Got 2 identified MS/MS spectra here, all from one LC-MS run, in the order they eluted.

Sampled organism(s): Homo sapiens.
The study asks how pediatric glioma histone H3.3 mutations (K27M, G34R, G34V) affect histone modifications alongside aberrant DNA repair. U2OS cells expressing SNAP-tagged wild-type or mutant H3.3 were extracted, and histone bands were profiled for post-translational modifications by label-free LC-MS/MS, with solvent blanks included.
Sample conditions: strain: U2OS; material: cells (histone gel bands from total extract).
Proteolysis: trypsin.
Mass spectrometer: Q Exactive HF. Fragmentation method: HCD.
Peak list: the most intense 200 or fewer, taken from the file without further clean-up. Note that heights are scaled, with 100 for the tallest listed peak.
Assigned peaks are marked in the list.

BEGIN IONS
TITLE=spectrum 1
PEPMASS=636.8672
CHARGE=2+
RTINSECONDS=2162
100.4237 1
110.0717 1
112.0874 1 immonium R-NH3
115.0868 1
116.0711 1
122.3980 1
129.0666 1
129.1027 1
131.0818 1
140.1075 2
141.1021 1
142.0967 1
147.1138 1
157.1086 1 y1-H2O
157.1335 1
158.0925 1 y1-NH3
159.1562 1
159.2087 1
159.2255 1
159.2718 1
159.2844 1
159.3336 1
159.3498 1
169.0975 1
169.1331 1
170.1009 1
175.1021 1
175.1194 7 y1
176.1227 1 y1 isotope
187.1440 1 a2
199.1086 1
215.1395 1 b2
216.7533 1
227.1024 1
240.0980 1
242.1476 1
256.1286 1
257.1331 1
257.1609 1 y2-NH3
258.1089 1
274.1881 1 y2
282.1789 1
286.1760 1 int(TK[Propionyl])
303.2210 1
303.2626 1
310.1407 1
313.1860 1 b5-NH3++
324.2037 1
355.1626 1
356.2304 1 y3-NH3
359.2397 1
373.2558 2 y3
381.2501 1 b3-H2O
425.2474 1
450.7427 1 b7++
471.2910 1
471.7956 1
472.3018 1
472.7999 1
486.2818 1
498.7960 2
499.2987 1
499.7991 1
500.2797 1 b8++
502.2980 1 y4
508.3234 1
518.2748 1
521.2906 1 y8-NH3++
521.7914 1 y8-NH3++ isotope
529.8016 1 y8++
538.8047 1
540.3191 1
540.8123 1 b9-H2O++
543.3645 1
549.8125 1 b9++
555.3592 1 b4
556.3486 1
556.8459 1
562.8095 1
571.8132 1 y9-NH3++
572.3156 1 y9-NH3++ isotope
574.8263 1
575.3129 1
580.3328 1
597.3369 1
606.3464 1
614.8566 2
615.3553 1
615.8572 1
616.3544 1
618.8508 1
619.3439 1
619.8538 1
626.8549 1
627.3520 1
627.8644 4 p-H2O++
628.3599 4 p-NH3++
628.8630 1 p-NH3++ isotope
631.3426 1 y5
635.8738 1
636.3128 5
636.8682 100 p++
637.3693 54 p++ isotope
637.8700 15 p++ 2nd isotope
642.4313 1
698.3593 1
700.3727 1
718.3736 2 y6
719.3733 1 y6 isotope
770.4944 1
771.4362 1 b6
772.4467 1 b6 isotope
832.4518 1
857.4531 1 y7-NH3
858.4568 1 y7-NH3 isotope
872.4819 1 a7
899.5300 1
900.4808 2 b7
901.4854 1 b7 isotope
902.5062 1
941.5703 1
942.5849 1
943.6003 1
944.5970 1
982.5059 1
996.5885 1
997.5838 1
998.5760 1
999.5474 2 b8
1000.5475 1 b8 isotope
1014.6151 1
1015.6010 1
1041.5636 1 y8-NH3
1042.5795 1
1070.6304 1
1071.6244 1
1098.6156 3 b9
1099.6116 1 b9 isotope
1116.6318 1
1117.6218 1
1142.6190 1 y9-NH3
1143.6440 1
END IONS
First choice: LTK[Propionyl]RSEEVVR (fairly confident, 90%)

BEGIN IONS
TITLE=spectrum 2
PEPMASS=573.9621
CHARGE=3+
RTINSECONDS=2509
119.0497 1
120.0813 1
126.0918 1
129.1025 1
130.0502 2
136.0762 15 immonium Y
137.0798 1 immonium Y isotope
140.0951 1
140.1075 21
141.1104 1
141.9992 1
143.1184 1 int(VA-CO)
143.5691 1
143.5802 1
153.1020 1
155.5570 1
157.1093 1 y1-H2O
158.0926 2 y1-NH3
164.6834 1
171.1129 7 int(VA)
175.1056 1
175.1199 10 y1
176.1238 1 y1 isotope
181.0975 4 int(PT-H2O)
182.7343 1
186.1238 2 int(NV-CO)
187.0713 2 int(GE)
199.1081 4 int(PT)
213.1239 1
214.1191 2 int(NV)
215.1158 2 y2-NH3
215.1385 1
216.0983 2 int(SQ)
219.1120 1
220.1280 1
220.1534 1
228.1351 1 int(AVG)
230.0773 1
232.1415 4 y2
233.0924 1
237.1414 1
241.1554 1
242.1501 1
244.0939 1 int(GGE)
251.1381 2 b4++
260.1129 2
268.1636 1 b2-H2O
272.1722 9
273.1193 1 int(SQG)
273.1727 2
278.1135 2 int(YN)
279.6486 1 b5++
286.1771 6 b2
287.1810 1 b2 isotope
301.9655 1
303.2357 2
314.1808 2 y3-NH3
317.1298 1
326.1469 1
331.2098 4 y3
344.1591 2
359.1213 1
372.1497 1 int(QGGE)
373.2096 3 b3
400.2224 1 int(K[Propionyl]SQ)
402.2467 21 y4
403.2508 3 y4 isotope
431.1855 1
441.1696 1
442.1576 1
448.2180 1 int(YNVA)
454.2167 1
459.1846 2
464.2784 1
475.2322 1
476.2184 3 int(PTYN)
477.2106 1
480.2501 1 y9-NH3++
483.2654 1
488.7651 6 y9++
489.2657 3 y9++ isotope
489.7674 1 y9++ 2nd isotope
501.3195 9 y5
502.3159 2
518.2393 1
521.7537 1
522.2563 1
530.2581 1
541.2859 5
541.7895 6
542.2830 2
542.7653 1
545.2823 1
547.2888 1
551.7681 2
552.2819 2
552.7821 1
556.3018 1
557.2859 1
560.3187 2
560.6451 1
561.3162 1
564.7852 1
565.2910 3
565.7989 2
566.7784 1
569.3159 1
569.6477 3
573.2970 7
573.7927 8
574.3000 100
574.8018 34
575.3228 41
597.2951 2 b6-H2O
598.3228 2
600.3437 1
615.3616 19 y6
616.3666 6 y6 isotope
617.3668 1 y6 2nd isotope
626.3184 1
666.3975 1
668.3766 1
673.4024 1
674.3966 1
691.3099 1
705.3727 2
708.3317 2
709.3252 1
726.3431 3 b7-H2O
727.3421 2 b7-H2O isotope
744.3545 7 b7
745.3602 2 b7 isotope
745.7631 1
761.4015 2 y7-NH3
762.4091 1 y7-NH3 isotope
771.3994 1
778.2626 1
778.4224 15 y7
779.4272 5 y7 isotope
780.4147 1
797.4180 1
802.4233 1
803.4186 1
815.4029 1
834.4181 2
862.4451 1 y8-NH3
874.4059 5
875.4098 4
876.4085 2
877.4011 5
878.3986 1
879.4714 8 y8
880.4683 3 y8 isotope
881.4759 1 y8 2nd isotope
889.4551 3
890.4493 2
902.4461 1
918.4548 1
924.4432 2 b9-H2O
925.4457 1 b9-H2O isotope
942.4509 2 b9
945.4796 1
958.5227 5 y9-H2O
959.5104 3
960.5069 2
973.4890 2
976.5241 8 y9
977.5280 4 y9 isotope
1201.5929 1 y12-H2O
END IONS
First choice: TK[Propionyl]SQGGEPTYNVAVGR (fairly confident, 90%)